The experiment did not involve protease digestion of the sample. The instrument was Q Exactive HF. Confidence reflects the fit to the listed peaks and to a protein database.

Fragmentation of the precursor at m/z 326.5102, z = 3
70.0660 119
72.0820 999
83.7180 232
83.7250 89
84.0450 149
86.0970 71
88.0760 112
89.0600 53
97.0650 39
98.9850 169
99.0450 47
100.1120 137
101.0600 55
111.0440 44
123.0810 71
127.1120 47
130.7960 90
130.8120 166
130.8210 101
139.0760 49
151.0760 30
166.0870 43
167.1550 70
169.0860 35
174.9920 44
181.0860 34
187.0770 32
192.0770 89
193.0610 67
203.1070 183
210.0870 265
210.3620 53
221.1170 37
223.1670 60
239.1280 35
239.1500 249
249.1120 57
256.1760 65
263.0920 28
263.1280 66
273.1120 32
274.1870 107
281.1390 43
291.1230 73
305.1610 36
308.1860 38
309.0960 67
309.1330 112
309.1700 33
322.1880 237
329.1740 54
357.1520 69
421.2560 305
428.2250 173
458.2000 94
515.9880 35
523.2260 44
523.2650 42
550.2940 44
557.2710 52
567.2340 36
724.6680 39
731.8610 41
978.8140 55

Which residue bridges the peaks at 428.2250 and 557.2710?
Taking the difference yields 129.0460, in agreement with glutamate (E), residue mass 129.0426.

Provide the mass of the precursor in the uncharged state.
(m/z − 1.00728) × 3 = 976.509 Da.

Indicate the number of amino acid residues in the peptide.
8 residues in total.

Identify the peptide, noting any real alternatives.
VRDGEVRF, 99%

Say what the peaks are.
- 72.0820: imm(V)
- 421.2560: y_3+
- 239.1500: b_2-NH3+
- 322.1880: y_2+
- 428.2250: b_4+
- 84.0450: imm(E-H2O)
- 458.2000: int. RDGE
- 256.1760: b_2+
- 557.2710: b_5+
- 550.2940: y_4+
- 166.0870: y_1+
- 305.1610: y_2-NH3+